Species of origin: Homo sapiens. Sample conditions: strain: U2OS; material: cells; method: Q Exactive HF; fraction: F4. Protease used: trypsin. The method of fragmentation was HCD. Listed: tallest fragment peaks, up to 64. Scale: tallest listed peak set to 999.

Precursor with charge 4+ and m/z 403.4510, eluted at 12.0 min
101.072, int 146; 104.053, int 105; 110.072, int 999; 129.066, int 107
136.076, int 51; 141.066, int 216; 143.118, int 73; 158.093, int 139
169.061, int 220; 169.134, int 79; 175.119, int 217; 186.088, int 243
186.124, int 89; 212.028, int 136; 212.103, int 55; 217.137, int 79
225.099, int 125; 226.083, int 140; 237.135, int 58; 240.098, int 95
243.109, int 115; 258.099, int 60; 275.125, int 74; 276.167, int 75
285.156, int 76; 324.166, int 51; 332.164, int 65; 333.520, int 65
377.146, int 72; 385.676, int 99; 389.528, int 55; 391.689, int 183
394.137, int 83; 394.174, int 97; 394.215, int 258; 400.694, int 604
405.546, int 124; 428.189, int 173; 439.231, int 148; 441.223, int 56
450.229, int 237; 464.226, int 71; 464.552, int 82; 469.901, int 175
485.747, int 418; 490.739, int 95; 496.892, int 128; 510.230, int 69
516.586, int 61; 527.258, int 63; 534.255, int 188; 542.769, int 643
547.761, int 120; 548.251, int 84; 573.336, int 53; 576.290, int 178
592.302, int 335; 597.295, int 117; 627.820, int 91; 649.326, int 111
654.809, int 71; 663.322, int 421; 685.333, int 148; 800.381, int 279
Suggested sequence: ANQNVNAVHSHYTR
Probability correct: 99%
PTMs: none
Theoretical neutral mass: 1609.7710 Da
Precursor mass error: +2.4 ppm
Backbone bonds with an ion: 12 of 13
Protein's organism: Homo sapiens
Observed mass: 1609.775 Da
Residues whose order the peaks leave open: A1-N2
Ions assigned: 101.072 is imm Q, 110.072 is imm H, 136.076 is imm Y, 158.093 is a2+, 169.061 is b2-NH3+, 175.119 is y1+, 186.088 is b2+, 225.099 is internal-HS, 237.135 is internal-VH, 243.109 is internal-NQ, 276.167 is y2+, 285.156 is internal-VNA, 324.166 is y8+++, 332.164 is y5++, 391.689 is y6-H2O++, 400.694 is y6++, 428.189 is b4+, 439.231 is y3+, 441.223 is y7-H2O++, 450.229 is y7++, 485.747 is y8++, 510.230 is b5-NH3+, 527.258 is b5+, 534.255 is y9-NH3++, 542.769 is y9++, 576.290 is y4+, 592.302 is y10++, 649.326 is y11++, 663.322 is y5+, 800.381 is y6+